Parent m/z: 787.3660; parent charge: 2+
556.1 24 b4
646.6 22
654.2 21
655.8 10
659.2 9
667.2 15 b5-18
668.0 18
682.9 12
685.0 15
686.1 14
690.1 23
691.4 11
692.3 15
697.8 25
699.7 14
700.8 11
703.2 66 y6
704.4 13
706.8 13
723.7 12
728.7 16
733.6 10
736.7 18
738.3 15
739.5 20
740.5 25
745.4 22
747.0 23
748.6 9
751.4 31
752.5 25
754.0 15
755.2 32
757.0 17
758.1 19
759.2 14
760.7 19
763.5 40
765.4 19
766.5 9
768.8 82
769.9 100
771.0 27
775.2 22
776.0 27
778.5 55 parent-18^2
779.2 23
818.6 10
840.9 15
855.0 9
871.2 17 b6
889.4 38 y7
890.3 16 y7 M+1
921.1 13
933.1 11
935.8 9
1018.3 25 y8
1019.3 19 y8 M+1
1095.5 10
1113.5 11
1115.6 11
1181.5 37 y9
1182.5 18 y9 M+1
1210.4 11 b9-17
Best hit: YTQYEWNQNSIK, probability 0.90
Monoisotopic mass: 1572.7209 Da | Mass error: -2.2 ppm | Intensity explained: 25% | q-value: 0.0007 | Measured neutral mass: 1572.717 Da | Order not fixed by the main ion series: Y1-Q3, N7-K12

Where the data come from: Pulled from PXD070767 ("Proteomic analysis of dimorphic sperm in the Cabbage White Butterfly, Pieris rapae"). This sample is of Pieris rapae rapae origin. Sample conditions: health: wild-caught adult male. The protease here was trypsin. Instrument and fragmentation method: Orbitrap Fusion Lumos, CID. Fragment m/z values are accurate only to about 0.5.